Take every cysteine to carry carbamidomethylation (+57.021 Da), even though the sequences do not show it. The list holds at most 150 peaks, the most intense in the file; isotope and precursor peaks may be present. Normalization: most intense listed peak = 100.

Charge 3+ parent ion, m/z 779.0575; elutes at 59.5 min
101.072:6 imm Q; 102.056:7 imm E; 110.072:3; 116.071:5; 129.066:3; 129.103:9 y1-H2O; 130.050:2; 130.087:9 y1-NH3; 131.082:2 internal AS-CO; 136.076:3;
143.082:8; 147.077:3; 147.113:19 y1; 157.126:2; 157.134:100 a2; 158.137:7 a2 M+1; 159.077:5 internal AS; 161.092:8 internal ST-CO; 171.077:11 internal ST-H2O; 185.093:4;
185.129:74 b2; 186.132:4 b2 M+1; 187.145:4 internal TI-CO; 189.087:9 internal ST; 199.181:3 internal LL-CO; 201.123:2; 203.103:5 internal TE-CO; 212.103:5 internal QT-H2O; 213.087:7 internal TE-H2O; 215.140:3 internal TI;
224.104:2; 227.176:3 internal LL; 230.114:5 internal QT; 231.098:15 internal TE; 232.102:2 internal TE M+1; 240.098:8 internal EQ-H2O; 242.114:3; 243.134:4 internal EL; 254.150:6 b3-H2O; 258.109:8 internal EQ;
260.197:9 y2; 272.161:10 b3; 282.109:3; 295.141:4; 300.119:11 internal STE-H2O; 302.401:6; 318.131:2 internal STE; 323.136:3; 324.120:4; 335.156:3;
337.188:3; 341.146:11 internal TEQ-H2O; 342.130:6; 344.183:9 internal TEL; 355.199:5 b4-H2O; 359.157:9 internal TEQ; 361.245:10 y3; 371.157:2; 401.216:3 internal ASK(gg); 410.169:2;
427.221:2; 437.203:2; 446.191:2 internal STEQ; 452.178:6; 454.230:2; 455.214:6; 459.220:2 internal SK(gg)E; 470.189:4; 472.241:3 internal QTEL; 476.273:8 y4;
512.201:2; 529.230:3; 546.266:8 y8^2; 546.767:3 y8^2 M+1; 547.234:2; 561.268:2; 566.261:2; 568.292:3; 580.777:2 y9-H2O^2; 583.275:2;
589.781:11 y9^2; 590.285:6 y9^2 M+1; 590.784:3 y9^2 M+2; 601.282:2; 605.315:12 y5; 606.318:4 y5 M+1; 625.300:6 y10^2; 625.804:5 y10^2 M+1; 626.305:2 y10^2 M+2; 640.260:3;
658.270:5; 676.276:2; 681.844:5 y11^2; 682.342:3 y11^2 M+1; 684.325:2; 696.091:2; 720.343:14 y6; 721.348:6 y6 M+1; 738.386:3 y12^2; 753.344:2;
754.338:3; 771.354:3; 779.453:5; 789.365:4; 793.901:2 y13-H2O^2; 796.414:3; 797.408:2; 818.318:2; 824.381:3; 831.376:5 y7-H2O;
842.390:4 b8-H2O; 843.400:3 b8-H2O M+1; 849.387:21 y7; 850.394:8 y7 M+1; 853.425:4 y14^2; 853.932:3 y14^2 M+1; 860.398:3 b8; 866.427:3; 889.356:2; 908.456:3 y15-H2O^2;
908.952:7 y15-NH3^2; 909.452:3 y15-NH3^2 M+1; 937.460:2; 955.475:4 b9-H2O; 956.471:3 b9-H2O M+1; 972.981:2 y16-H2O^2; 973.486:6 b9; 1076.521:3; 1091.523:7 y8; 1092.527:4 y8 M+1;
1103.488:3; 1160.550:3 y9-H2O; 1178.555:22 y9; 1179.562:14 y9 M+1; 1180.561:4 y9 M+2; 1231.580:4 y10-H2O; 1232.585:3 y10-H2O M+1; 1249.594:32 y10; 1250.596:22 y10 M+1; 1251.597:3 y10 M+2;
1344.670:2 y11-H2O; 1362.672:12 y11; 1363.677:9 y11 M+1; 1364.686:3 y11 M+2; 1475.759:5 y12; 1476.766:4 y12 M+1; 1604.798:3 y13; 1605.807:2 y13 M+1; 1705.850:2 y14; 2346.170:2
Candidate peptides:
#1 LASTEQTELLASK(gg)EDEDTIK (confidence 0.99)
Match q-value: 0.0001 | Precursor neutral mass: 2334.151 Da

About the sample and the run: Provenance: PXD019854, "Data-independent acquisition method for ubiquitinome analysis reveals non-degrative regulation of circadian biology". Source species: Homo sapiens. Experimental condition: strain: U2OS; material: cells; treatment: MG132 (proteasome inhibitor); dose: 10 µM; time: 4 h; medium: DMEM with 10% fetal bovine serum; extract: diGly (K-ε-GG) antibody enrichment; fraction: pool P1. Proteins were subjected to digestion with trypsin. Fragmentation: HCD; instrument: Q Exactive.